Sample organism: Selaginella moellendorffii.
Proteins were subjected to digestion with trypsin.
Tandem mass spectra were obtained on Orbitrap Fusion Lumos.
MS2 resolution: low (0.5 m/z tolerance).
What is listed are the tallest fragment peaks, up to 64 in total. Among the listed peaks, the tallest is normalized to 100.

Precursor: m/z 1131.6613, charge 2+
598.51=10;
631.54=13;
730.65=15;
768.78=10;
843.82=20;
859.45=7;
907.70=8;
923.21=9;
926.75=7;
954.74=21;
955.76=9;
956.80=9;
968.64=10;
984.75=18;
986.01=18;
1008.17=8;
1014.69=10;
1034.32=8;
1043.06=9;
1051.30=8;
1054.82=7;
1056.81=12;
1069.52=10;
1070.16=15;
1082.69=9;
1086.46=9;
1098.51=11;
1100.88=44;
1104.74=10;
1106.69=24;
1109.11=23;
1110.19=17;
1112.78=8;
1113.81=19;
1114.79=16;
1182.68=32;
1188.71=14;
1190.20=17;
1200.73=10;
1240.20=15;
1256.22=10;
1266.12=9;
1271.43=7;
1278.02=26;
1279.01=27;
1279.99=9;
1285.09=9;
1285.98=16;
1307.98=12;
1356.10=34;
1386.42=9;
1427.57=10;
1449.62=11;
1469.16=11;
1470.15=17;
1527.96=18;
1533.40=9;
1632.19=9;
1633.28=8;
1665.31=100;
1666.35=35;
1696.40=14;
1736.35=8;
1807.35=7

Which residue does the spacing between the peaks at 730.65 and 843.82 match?
The spacing comes out at 113.17. That corresponds to leucine or isoleucine (L/I), residue mass 113.08.

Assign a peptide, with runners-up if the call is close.
QIVDAAPVIASQLLLVDEVIR
Match confidence: 98%

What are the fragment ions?
mz,ion
631.54,y5
730.65,y6
843.82,y7
956.80,y8
1285.09,y11
1356.10,y12
1469.16,y13
1665.31,y15
1736.35,y16
1807.35,y17
598.51,b6
907.70,b9
1632.19,b16
1633.28,b16 isotope
1666.35,y15 isotope

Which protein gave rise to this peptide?
T-complex protein 1, zeta subunit (SELMODRAFT_161138, D8T584), residues 506 to 526; the same sequence is also encoded elsewhere (other genes: 1).

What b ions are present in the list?
b6, b9 and b16.